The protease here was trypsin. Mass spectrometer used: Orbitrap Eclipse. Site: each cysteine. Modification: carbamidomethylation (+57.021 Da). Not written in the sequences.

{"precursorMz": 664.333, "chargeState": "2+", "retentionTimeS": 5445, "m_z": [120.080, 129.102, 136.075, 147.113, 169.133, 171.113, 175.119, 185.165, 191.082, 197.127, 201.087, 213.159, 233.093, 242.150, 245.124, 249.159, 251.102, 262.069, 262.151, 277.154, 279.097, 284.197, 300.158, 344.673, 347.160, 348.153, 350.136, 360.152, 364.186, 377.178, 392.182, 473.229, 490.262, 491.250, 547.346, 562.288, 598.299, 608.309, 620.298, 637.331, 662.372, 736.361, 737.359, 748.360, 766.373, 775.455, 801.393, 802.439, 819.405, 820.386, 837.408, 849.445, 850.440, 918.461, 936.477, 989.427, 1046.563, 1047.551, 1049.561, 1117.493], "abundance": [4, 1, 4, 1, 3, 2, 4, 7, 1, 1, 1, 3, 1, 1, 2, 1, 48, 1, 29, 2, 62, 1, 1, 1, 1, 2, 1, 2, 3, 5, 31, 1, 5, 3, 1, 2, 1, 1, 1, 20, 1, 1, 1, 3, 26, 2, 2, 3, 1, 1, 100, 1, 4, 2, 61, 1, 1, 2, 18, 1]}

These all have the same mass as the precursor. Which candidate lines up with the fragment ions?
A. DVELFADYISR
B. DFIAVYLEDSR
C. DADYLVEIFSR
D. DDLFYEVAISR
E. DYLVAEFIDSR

Answer: E
b and y ions that find a matching peak: 2 for A, 3 for B, 2 for C, 2 for D and 13 for E.

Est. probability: 99%
Peak annotations: 175.12 [y1] | 262.15 [y2] | 377.18 [y3] | 490.26 [y4] | 637.33 [y5] | 766.37 [y6] | 837.41 [y7] | 936.48 [y8] | 1049.56 [y9] | 279.10 [b2] | 392.18 [b3] | 491.25 [b4] | 562.29 [b5] | 245.12 [y2-NH3] | 360.15 [y3-NH3] | 620.30 [y5-NH3] | 748.36 [y6-H2O] | 819.41 [y7-H2O] | 918.46 [y8-H2O] | 598.30 [y10-NH3²⁺] | 820.39 [b7-H2O] | 251.10 [a2] | 364.19 [a3] | 171.11 [internal VA] | 185.17 [internal LV-CO] | 201.09 [internal AE] | 213.16 [internal LV] | 249.16 [internal YL-CO] | 277.15 [internal YL] | 284.20 [internal LVA] | 348.15 [internal AEF] | 120.08 [immonium F] | 136.08 [immonium Y]